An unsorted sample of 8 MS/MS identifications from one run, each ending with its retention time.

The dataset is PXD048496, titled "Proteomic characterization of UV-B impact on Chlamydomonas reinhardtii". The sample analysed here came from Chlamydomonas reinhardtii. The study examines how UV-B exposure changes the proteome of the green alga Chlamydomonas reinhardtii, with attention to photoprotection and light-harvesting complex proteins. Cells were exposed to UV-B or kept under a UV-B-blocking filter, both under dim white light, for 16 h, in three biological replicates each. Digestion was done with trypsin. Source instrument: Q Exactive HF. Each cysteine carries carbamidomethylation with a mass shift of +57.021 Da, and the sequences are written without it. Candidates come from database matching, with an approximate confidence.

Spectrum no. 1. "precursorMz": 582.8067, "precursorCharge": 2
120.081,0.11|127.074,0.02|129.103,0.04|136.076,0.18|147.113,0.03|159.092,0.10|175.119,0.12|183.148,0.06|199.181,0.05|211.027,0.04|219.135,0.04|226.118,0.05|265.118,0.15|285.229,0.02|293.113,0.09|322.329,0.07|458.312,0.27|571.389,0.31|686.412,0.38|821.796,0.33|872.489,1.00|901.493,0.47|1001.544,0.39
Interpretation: YEWDLLAVR [near certain]
Marked peaks:
y_7 872.489
y_8 1001.544
y_6 686.412
y_5 571.389
y_4 458.312
immonium Y 136.076
a_2 265.118
y_1 175.119
immonium W 159.092
b_2 293.113
RT: 70.3 min

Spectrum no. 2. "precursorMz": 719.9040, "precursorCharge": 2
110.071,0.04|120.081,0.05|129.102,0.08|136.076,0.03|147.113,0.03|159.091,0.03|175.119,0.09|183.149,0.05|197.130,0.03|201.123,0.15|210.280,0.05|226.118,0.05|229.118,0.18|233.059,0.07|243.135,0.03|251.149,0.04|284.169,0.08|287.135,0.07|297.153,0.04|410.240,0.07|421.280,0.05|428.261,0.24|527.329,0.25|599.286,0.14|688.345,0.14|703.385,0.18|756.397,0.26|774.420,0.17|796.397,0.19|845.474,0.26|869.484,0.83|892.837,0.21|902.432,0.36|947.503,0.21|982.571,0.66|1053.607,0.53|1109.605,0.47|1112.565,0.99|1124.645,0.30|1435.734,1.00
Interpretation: VSQAAILNDVPVGR [near certain]
Marked peaks:
y_8 869.484
y_9 982.571
y_10 1053.607
y_11 1124.645
y_7 756.397
y_5 527.329
y_4 428.261
y_1 175.119
SQA internal 287.135
b_3-H2O 297.153
RT: 40.3 min

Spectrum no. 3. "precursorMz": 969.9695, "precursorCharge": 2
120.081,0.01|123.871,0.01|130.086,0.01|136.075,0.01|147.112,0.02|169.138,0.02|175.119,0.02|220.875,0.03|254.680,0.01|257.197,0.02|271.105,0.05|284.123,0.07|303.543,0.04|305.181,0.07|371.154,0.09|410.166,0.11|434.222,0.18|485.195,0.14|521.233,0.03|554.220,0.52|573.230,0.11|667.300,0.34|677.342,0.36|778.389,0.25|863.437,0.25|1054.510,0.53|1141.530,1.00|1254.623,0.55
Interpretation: (-17.03)-QATSGGSLLSFETGSVEASK [near certain]
Marked peaks:
y_11 1141.530
y_12 1254.623
b_7-H2O 554.220
y_7 677.342
b_8-H2O 667.300
y_8 778.389
y_4 434.222
b_6 485.195
b_5-H2O 410.166
b_4 371.154
y_3 305.181
b_3 284.123
y_1 147.112
immonium F 120.081
y_1-NH3 130.086
RT: 61.6 min

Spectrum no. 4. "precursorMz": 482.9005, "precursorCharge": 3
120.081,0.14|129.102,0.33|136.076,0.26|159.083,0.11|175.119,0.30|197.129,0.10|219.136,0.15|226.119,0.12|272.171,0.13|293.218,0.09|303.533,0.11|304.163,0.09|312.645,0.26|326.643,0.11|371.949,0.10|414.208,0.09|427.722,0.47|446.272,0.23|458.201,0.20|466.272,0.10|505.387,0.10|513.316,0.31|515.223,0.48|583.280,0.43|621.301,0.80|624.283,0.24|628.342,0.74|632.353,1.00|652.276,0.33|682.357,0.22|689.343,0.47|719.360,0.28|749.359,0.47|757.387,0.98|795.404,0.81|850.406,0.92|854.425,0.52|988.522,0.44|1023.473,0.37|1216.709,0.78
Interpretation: RDADGHYWITGR [near certain]
Marked peaks:
y_5 632.353
y_6 795.404
b_5 515.223
b_6 652.276
y_1 175.119
immonium Y 136.076
a_6 624.283
y_4 446.272
b_4 458.201
b_6²⁺ 326.643
RT: 15.4 min

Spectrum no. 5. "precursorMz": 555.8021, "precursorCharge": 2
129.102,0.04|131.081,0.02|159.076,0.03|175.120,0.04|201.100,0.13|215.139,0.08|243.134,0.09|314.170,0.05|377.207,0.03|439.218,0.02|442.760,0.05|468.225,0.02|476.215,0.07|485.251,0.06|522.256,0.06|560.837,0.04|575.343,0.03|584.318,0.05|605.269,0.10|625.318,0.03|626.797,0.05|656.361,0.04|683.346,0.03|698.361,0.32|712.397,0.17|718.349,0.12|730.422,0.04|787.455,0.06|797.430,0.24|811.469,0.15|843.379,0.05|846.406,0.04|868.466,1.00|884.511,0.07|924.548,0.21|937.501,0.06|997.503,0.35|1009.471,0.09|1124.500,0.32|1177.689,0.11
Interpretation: LEAVNVYFR [near certain]
Marked peaks:
y_7 868.466
y_8 997.503
y_5 698.361
y_6 797.430
b_2 243.134
a_2 215.139
y_3 485.251
y_4 584.318
b_3 314.170
y_1 175.120
y_3-NH3 468.225
RT: 41.3 min

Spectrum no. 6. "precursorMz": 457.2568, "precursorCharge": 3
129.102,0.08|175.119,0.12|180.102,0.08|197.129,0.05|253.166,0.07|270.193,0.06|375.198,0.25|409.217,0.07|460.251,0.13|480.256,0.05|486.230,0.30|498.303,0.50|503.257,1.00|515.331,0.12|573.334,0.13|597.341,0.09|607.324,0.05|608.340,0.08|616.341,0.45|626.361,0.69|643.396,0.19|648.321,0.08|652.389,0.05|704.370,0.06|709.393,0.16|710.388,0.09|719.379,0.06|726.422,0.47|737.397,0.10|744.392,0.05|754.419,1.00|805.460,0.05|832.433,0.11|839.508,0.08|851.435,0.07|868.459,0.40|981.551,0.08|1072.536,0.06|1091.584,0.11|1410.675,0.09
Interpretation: LRVEQQIQAER [near certain]
Marked peaks:
y_4 503.257
b_6 754.419
b_5 626.361
b_4 498.303
a_6 726.422
y_5 616.341
y_4-NH3 486.230
y_3 375.198
y_1 175.119
b_6-NH3 737.397
b_2-NH3 253.166
b_2 270.193
y_6 744.392
Looks chimeric with: IM(+15.99)QISAHLAQNK [z=3] - y_4 460.251, y_5 573.334, y_8 868.459, y_9 981.551
RT: 13.0 min

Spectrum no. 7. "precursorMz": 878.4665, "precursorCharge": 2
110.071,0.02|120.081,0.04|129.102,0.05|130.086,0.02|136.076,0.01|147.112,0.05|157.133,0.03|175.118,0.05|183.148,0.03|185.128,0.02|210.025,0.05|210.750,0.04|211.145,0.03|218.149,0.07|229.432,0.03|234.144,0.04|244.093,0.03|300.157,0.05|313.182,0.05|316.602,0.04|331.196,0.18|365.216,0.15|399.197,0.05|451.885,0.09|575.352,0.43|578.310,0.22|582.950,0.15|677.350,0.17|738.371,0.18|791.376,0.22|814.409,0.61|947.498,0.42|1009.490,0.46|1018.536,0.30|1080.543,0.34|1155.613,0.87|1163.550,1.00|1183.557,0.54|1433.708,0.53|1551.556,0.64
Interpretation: ALDSTIHAEAATPLFAK [near certain]
Marked peaks:
b_12-H2O 1163.550
y_11 1155.613
b_10 1009.490
y_5 575.352
b_11 1080.543
y_10 1018.536
y_11²⁺ 578.310
b_7 738.371
y_3 365.216
y_2 218.149
b_3 300.157
y_1-H2O 129.102
y_1 147.112
immonium F 120.081
PL-CO internal 183.148
a_2 157.133
PL internal 211.145
immonium H 110.071
b_2 185.128
y_1-NH3 130.086
RT: 40.0 min

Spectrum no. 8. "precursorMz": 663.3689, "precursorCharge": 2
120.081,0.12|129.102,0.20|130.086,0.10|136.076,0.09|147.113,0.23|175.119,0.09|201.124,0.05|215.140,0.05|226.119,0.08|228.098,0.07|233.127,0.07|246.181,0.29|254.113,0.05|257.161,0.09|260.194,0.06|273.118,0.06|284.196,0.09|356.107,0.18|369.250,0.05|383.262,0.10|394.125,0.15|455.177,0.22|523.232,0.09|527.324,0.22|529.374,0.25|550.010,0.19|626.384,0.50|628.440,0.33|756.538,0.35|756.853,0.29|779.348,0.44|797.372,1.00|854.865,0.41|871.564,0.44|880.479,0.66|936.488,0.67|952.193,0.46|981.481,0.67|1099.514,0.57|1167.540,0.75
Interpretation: (-17.03)-QDEVDKVLAVVK [near certain]
Marked peaks:
b_7 797.372
b_9 981.481
y_8 871.564
b_7-H2O 779.348
y_7 756.538
y_6 628.440
y_2 246.181
y_5 529.374
y_1 147.113
b_4 455.177
y_1-H2O 129.102
b_3 356.107
VLAV internal 383.262
y_1-NH3 130.086
VLA internal 284.196
RT: 63.1 min